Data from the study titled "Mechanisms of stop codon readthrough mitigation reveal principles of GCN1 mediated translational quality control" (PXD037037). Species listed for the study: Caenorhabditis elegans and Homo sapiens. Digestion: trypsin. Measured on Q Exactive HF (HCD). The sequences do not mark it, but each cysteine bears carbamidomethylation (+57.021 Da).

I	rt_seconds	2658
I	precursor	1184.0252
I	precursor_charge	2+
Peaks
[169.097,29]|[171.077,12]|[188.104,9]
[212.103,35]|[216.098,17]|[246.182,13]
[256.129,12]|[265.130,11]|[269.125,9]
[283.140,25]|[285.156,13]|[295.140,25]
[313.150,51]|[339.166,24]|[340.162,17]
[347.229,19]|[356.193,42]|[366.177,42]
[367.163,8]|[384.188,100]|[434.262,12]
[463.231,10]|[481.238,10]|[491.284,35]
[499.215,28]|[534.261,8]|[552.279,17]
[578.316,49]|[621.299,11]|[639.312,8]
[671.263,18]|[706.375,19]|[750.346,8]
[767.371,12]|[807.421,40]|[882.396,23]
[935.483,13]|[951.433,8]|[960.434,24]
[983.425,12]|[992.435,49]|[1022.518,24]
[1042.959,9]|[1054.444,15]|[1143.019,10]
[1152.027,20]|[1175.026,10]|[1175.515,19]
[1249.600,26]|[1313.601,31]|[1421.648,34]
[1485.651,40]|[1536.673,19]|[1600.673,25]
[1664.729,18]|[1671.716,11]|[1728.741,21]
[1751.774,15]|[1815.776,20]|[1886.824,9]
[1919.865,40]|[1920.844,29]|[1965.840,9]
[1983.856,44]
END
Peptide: APNTPASGAN[Deamidated]GDGSM[Oxidation]SQTQSGSTVK
ID confidence: very strong, 99%
PTMs: deamidation on N10 and oxidation on M15; Elemental formula: C92H151N29O42S; Explained intensity: 90%; Bonds covered: 19 of 24; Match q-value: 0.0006; Source protein: Protease 1 (P15636); Taxon: Achromobacter lyticus
Fragment ions: 169.10 is b2; 188.10 is internal NT-CO; 212.10 is internal PN; 216.10 is internal NT; 246.18 is y2; 256.13 is internal PAS; 265.13 is b3-H2O; 283.14 is b3; 295.14 is internal PNT-H2O; 313.15 is internal PNT; 347.23 is y3; 356.19 is a4; 366.18 is b4-H2O; 367.16 is b4-NH3; 384.19 is b4; 434.26 is y4; 463.23 is b5-H2O; 481.24 is b5; 491.28 is y5; 499.22 is internal PASGAN[Deamidated]; 534.26 is b6-H2O; 552.28 is b6; 578.32 is y6; 621.30 is b7-H2O; 639.31 is b7; 706.38 is y7; 750.35 is b9-NH3; 767.37 is b9; 807.42 is y8; 882.40 is b10; 935.48 is y9; 960.43 is y21-CH4SO++; 983.43 is y21-H2O++; 992.44 is y21++; 1022.52 is y10; 1042.96 is y22++; 1054.44 is b12; 1152.03 is precursor-CH4SO++; 1175.03 is precursor-H2O++; 1175.52 is precursor-NH3++; 1249.60 is y13-CH4SO; 1313.60 is y13; 1421.65 is y15-CH4SO; 1485.65 is y15; 1536.67 is y16-CH4SO; 1600.67 is y16; 1664.73 is y18-CH4SO; 1671.72 is y17; 1728.74 is y18; 1751.77 is y19-CH4SO; 1815.78 is y19; 1886.82 is y20; 1919.87 is y21-CH4SO; 1965.84 is y21-H2O; 1983.86 is y21